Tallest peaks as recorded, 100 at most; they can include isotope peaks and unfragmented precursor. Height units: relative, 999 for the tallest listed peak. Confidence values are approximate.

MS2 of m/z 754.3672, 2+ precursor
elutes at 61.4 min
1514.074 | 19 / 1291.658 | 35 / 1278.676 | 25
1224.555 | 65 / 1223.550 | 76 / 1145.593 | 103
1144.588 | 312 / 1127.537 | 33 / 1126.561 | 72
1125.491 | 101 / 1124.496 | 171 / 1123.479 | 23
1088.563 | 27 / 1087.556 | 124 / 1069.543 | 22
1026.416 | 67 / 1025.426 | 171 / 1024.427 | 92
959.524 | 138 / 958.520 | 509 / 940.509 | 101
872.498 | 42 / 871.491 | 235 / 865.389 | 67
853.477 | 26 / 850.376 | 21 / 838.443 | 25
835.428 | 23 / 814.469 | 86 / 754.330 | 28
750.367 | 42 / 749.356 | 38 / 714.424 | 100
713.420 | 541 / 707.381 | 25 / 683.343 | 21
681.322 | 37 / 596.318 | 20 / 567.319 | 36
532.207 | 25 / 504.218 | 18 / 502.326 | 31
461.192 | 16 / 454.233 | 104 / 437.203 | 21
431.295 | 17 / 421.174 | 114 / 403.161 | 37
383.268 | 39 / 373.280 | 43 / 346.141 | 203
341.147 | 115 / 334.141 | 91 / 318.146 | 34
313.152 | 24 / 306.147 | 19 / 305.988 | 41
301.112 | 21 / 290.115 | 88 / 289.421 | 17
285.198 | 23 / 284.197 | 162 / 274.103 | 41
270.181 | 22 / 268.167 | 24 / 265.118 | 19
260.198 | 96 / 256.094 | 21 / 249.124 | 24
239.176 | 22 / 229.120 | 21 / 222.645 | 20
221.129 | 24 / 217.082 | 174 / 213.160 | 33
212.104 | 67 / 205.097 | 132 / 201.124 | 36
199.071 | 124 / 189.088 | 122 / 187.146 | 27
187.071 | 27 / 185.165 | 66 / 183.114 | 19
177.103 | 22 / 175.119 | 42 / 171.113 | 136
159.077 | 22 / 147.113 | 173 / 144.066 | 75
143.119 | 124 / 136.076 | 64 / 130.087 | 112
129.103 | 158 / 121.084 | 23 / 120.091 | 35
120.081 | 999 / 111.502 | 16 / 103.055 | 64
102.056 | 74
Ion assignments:
m/z 147.11: y1 +K
m/z 260.20: y2 +L
m/z 373.28: y3 +L
m/z 502.33: y4 +E
m/z 713.42: y6 +PN
m/z 814.47: y7 +T
m/z 871.49: y8 +G
m/z 958.52: y9 +S
m/z 1087.56: y10 +E
m/z 1144.59: y11 +G
m/z 1291.66: y12 +F
m/z 217.08: b2 +DT
m/z 421.17: b4 +FG
m/z 129.10: y1-H2O
m/z 130.09: y1-NH3
m/z 853.48: y8-H2O
m/z 940.51: y9-H2O
m/z 199.07: b2-H2O
m/z 346.14: b3-H2O
m/z 403.16: b4-H2O
m/z 532.21: b5-H2O
m/z 189.09: a2
m/z 159.08: int. GT
m/z 177.10: int. FG-CO
m/z 187.07: int. GE
m/z 205.10: int. FG
m/z 212.10: int. PN
m/z 221.13: int. TF-CO
m/z 249.12: int. TF
m/z 256.09: int. GES-H2O
m/z 274.10: int. GES
m/z 306.15: int. TFG
m/z 313.15: int. TPN
m/z 334.14: int. FGE
m/z 341.15: int. PNE
m/z 454.23: int. PNEL
m/z 567.32: int. PNELL
m/z 102.06: imm. E
m/z 120.08: imm. F
m/z 121.08: imm. F+i
m/z 714.42: y6+i
m/z 872.50: y8+i
m/z 959.52: y9+i
m/z 1088.56: y10+i
m/z 1145.59: y11+i
Top hit: DTFGESGTPNELLK
Probability correct: 99%
Modified residues: none | Molecular formula: C65H102N16O25 | From protein: Transketolase, pyridine binding subunit (tkt2, Q180V8) | Residues: 278-291

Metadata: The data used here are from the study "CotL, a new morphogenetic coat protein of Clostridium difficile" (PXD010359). Source species: Clostridioides difficile 630. Sample details: strain: 630; material: spores; extract: total spore proteins, urea 8 M. Cleavage enzyme: trypsin. Acquired on Q Exactive HF with HCD.